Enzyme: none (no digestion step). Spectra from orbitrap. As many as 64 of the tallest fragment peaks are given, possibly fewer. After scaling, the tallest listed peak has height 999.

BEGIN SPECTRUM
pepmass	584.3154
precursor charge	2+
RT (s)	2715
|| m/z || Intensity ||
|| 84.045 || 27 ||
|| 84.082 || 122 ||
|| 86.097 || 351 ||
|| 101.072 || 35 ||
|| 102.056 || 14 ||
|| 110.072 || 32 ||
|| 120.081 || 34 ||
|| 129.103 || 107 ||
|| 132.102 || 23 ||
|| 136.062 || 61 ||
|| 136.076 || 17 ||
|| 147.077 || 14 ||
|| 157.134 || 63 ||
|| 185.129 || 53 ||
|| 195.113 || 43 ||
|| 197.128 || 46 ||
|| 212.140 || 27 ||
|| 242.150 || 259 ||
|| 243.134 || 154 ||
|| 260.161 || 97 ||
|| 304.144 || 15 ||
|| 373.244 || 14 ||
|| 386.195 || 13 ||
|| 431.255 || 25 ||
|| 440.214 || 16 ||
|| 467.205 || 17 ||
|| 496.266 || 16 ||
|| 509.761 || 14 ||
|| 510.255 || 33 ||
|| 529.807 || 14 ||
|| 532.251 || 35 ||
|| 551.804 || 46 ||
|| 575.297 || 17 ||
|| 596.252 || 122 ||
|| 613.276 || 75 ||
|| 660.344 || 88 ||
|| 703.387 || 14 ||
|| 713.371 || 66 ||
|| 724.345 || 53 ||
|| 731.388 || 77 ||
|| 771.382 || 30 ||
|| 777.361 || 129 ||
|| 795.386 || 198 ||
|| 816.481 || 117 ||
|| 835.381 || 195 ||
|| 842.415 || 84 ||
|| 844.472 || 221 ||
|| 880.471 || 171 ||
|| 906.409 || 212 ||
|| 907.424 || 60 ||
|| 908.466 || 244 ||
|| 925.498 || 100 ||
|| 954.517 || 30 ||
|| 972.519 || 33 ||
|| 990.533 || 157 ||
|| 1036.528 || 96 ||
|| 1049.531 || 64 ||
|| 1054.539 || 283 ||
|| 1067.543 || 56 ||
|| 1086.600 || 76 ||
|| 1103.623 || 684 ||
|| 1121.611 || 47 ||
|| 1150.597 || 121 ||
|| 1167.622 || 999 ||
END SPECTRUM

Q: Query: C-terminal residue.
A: Leucine or isoleucine, written L/I.

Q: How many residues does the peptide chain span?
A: 9 residues in total.

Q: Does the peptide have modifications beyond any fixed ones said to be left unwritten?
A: Yes: oxidation on M2.

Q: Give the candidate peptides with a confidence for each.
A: RM[Oxidation]YEKALQI (99%)

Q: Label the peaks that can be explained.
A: immonium E-H2O = 84.045, immonium K-NH3 = 84.082, immonium L/I = 86.097, immonium Q = 101.072, immonium E = 102.056, y1 = 132.102, immonium Y = 136.076, y2-H2O = 242.150, y2-NH3 = 243.134, y2 = 260.161, b2 = 304.144, y3 = 373.244, b3 = 467.205, b8-H2O++ = 509.761, b8-NH3++ = 510.255, b4-CH4SO = 532.251, b4 = 596.252, b5-CH4SO = 660.344, b5 = 724.345, b6-CH4SO = 731.388, b6-H2O = 777.361, b6 = 795.386, b7-CH4SO = 844.472, a7 = 880.471, b7 = 908.466, b8 = 1036.528, parent = 1167.622

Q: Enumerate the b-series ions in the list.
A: b2, b3, b4, b5, b6, b7 and b8.

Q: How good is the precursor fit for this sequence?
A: theoretical_mz=584.3132; error=+3.8 ppm.